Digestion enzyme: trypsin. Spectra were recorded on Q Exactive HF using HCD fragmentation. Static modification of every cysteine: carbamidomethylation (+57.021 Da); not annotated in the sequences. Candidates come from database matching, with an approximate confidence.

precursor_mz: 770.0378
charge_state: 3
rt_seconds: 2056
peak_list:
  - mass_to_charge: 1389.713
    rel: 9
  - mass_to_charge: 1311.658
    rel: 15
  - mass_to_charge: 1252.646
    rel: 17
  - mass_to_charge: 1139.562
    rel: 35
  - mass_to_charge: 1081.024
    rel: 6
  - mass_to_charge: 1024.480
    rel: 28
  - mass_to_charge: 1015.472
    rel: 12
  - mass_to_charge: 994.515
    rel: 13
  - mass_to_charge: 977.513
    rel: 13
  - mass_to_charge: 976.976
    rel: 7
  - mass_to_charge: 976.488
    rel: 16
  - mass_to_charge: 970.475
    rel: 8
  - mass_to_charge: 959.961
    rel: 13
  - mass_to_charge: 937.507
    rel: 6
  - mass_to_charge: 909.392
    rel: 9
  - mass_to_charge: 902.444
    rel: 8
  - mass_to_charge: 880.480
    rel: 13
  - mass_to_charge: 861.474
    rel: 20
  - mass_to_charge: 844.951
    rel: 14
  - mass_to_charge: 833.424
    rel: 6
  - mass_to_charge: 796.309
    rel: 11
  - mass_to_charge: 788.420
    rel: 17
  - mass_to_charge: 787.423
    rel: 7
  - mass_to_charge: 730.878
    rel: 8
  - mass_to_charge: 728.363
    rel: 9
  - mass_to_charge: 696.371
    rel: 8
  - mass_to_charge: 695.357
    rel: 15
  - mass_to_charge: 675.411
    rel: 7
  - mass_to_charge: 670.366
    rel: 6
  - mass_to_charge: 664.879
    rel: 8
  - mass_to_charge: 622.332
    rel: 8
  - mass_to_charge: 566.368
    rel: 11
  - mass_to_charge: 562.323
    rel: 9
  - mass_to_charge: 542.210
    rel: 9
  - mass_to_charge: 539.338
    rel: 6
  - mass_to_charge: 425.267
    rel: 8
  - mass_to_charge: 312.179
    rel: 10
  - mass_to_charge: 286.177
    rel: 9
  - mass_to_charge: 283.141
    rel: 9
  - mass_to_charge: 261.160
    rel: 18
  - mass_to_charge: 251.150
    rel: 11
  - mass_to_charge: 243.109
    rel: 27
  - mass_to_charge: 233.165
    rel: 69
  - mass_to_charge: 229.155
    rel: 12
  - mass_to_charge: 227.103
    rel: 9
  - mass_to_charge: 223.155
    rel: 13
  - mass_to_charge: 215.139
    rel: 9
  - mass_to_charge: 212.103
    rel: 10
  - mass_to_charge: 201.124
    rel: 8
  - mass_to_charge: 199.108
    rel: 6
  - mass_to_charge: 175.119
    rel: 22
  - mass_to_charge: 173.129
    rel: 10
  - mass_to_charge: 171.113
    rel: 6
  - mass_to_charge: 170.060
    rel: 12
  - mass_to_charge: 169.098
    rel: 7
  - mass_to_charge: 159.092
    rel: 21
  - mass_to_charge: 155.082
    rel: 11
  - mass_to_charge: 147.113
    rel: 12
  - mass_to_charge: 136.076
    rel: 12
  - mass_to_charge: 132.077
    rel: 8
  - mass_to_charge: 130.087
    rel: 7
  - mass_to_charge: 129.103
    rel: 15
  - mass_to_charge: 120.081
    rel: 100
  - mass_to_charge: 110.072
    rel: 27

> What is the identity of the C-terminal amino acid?
Arginine (R).

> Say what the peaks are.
{"175.12": "y1", "312.18": "y2", "425.27": "y3", "562.32": "y4", "675.41": "y5", "861.47": "y7", "976.49": "y8", "1139.56": "y9", "1252.65": "y10", "1389.71": "y11", "695.36": "y11++", "730.88": "y12++", "787.42": "y13++", "902.44": "y15++", "959.96": "y16++", "1024.48": "y17++", "1081.02": "y18++", "261.16": "b2", "1015.47": "y17-H2O++", "233.17": "a2", "223.16": "internal HI-CO", "251.15": "internal HI", "110.07": "imm. H", "120.08": "imm. F", "136.08": "imm. Y"}

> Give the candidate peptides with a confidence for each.
FLEDDDLAHIYDGELHIHR
Reliability: 0.99

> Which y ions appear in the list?
y1, y2, y3, y4, y5, y7, y8, y9, y10, y11, y12, y13, y15, y16, y17 and y18.

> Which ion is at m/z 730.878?
m/z 730.878 = y12++; the last 12 residues (AHIYDGELHIHR), charge 2+.

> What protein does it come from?
Glutamine--fructose-6-phosphate aminotransferase [isomerizing] (GFA1, P14742), residues 306 to 324.